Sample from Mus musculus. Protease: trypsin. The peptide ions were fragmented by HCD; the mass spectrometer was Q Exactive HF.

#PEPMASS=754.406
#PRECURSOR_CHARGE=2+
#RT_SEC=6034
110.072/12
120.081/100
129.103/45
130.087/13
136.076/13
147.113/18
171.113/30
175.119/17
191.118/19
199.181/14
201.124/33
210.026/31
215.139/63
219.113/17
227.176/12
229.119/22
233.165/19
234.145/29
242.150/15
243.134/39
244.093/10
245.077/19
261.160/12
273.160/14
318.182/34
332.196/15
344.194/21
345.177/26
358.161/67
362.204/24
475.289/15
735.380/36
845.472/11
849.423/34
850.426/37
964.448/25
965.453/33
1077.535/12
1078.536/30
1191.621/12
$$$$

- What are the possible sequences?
  VAFLLDNPAYQTR
Posterior probability: 0.90
Other possibilities: none

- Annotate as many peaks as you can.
  imm(F): 120.081
imm(Y): 136.076
b2: 171.113
y1: 175.119
b3: 318.182
internal AFL: 332.196
y6: 735.380
y7: 849.423
y8: 964.448
y9: 1077.535
Further peaks fit a co-eluting peptide: LEDLLQDSMDEKEQLIQSK [z=3] - y1 147.113, y2 234.145, b2 243.134, b3 358.161, y3 362.204, y4 475.289, y7 845.472